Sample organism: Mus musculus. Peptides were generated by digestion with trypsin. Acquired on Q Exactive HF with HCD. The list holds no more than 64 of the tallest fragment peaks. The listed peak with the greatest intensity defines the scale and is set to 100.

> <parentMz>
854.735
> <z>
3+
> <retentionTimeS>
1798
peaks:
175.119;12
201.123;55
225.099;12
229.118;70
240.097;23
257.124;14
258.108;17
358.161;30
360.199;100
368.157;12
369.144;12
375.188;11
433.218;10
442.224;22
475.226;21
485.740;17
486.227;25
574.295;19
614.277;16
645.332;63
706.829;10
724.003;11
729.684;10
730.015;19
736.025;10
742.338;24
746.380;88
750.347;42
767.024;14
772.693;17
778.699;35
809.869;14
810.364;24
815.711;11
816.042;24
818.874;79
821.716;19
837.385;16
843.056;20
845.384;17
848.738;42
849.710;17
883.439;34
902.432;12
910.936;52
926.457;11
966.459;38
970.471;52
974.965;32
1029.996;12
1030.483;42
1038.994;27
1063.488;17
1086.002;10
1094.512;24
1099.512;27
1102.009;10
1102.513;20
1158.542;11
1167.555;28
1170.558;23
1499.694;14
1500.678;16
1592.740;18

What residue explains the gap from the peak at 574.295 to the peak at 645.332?
The step is 71.037; alanine (A) has residue mass 71.037 and matches it.

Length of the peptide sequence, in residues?
Its length is 23 residues.

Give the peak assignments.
[(175.119, "y1"), (360.199, "y3"), (475.226, "y4"), (574.295, "y5"), (645.332, "y6"), (746.380, "y7"), (883.439, "y8"), (442.224, "y8^2"), (970.471, "y9"), (485.740, "y9^2"), (1099.512, "y10"), (1170.558, "y11"), (706.829, "y13^2"), (1499.694, "y14"), (750.347, "y14^2"), (818.874, "y15^2"), (910.936, "y17^2"), (974.965, "y18^2"), (1038.994, "y19^2"), (1167.555, "y21^2"), (778.699, "y21^3"), (821.716, "y22^3"), (229.118, "b2"), (358.161, "b3"), (614.277, "b5"), (742.338, "b6"), (926.457, "b8"), (1592.740, "b14"), (1102.009, "b20^2"), (433.218, "y8-18^2"), (809.869, "y15-18^2"), (810.364, "y15-17^2"), (845.384, "y16-18^2"), (966.459, "y18-17^2"), (1029.996, "y19-18^2"), (1030.483, "y19-17^2"), (1094.512, "y20-17^2"), (1158.542, "y21-18^2"), (201.123, "a2"), (848.738, "prec-18^3"), (225.099, "int. HS"), (240.097, "int. EQ-18"), (257.124, "int. QQ"), (258.108, "int. EQ"), (1102.513, "b20^2+i")]

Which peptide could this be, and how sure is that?
1. VEEQQQLAHSNQAESHTAVDQGR (prob. 0.99)